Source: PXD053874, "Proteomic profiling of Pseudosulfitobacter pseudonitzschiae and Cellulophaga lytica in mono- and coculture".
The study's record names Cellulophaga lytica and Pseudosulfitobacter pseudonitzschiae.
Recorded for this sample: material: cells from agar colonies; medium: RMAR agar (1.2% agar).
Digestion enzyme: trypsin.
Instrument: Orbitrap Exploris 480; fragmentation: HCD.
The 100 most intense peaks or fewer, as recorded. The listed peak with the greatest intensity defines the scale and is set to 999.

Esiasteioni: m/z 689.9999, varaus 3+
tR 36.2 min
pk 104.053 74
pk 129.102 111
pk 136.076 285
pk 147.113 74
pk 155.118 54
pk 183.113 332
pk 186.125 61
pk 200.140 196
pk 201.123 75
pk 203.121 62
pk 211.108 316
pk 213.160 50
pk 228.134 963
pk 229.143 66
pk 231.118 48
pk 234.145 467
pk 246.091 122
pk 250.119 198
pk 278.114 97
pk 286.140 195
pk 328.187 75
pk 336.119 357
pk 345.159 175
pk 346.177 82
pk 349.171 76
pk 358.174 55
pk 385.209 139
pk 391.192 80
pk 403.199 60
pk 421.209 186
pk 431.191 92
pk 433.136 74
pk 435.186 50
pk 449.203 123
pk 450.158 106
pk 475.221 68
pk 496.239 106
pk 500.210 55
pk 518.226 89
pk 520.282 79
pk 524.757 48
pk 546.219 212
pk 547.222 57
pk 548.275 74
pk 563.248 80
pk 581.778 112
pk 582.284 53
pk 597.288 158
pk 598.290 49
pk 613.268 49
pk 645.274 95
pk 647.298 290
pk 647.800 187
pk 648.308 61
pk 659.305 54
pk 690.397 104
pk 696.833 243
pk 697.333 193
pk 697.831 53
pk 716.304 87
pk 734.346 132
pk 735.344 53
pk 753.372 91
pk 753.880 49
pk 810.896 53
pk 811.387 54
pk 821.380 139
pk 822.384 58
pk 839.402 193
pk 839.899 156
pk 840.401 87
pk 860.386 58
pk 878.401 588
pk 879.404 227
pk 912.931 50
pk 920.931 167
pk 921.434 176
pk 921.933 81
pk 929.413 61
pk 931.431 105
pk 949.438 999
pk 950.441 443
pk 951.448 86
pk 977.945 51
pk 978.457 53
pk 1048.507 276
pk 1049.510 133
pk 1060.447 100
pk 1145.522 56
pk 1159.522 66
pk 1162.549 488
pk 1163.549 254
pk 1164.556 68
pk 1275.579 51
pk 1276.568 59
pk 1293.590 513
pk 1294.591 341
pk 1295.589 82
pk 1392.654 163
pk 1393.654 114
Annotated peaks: 147.113 y1+ | 234.145 y2+ | 349.171 y3+ | 496.239 y4+ | 597.288 y5+ | 734.346 y6+ | 821.380 y7+ | 878.401 y8+ | 949.438 y9+ | 475.221 y9++ | 1048.507 y10+ | 524.757 y10++ | 1162.549 y11+ | 581.778 y11++ | 1293.590 y12+ | 647.298 y12++ | 1392.654 y13+ | 696.833 y13++ | 753.372 y14++ | 810.896 y15++ | 839.402 y16++ | 920.931 y17++ | 977.945 y18++ | 228.134 b2+ | 563.248 b5+ | 129.102 y1-H2O+ | 860.386 y8-H2O+ | 931.431 y9-H2O+ | 1145.522 y11-NH3+ | 1275.579 y12-H2O+ | 1276.568 y12-NH3+ | 211.108 b2-NH3+ | 431.191 b4-NH3+ | 546.219 b5-NH3+ | 659.305 b6-NH3+ | 200.140 a2+ | 203.121 internal VM-CO | 213.160 internal IV | 231.118 internal VM | 246.091 internal MN | 250.119 internal NY-CO | 278.114 internal NY | 286.140 internal GDI | 328.187 internal DIV | 336.119 internal YGD | 345.159 internal VMN | 385.209 internal GDIV | 449.203 internal YGDI | 104.053 Imm-M | 136.076 Imm-Y | 547.222 b5-NH3+ M+1 | 582.284 y11++ M+1 | 598.290 y5+ M+1 | 647.800 y12++ M+1 | 697.333 y13++ M+1 | 697.831 y13++ M+2 | 735.344 y6+ M+1 | 753.880 y14++ M+1 | 822.384 y7+ M+1 | 839.899 y16++ M+1 | 840.401 y16++ M+2 | 879.404 y8+ M+1 | 921.434 y17++ M+1 | 921.933 y17++ M+2 | 950.441 y9+ M+1 | 951.448 y9+ M+2 | 1049.510 y10+ M+1 | 1163.549 y11+ M+1 | 1164.556 y11+ M+2 | 1294.591 y12+ M+1 | 1295.589 y12+ M+2 | 1393.654 y13+ M+1
Top hit: LNYGDIVMNVAGSHTFDSK (99%)
Elemental formula: C90H138N24O30S | Monoisotopic mass: 2066.9731 Da | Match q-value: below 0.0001 | Protein match: Putative outer membrane protein (Celly_1932, F0RD54) | Protein's organism: Cellulophaga lytica | Observed mass: 2066.978 Da | Order taken from the database: none